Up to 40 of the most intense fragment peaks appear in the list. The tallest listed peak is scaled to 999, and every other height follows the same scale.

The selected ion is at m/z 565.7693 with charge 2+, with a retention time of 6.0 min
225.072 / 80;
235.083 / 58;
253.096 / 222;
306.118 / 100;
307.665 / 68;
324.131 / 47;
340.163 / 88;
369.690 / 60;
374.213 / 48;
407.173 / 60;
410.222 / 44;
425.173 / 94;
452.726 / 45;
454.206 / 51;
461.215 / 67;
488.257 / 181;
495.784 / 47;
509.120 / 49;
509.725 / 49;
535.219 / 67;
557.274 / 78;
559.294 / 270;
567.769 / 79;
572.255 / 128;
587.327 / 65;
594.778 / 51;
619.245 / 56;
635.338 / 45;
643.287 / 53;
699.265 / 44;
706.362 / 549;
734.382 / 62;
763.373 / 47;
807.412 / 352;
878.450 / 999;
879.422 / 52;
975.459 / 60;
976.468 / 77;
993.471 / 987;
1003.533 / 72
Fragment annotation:
- 235.083: b2-H2O
- 253.096: b2
- 306.118: b3-H2O
- 324.131: b3
- 374.213: y3
- 407.173: b4-H2O
- 425.173: b4
- 488.257: y4
- 559.294: y5
- 572.255: b5
- 643.287: b6
- 706.362: y6
- 807.412: y7
- 878.450: y8
- 975.459: y9-H2O
- 976.468: y9-NH3
- 993.471: y9
First choice: HDATFANAQR
ID confidence: almost certain, 99%
Runners-up: -
PTMs: none | Chemical formula: C47H71N17O16 | Monoisotopic mass: 1129.5265 Da | Precursor mass error: -2.1 ppm | Backbone bonds with an ion: 7 of 9

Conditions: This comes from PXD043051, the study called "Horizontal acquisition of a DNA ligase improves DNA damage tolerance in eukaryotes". Species: Adineta vaga. Conditions of this sample: material: whole animal soluble protein extract. Proteolysis: trypsin. Acquired on timsTOF Pro.